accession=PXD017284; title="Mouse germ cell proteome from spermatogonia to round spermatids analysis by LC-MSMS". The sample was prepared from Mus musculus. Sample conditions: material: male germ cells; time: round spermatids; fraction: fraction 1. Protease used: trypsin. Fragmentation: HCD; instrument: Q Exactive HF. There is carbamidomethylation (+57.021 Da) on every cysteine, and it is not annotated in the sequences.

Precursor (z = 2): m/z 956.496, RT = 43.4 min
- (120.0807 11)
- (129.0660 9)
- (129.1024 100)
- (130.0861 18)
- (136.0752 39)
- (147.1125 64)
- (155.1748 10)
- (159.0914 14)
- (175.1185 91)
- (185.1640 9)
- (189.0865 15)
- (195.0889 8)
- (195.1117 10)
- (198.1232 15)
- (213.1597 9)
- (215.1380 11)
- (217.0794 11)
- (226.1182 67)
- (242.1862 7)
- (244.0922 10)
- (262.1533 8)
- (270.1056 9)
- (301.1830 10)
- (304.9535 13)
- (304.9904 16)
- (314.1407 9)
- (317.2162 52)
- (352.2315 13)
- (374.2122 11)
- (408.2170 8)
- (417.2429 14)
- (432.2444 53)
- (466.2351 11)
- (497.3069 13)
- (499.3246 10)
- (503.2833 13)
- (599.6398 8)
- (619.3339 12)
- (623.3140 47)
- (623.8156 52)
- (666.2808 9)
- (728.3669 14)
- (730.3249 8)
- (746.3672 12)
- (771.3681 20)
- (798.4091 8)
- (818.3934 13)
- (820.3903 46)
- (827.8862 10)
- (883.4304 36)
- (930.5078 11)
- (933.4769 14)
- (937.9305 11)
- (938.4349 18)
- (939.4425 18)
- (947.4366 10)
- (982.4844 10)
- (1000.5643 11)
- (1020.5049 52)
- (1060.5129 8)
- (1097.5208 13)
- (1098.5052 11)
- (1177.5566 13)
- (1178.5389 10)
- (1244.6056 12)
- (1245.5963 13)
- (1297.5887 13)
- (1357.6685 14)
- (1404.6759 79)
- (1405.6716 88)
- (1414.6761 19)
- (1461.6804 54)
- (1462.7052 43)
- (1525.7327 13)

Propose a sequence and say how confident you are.
#1 KIQQGLFDVHNEAN[+0.9840]GIK: very high

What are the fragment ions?
| m/z | ion |
|---|---|
| 120.0807 | immonium F |
| 129.1024 | y1-H2O |
| 130.0861 | y1-NH3 |
| 147.1125 | y1 |
| 242.1862 | b2 |
| 244.0922 | internal AN[+0.9840]G |
| 317.2162 | y3 |
| 352.2315 | b3-H2O |
| 432.2444 | y4 |
| 503.2833 | y5 |
| 728.3669 | y7-H2O |
| 746.3672 | y7 |
| 798.4091 | b14++ |
| 818.3934 | b15-NH3++ |
| 883.4304 | y8 |
| 930.5078 | b8 |
| 982.4844 | y9 |
| 1097.5208 | y10 |
| 1244.6056 | y11 |
| 1357.6685 | y12 |
| 1414.6761 | y13 |
| 1525.7327 | y14-NH3 |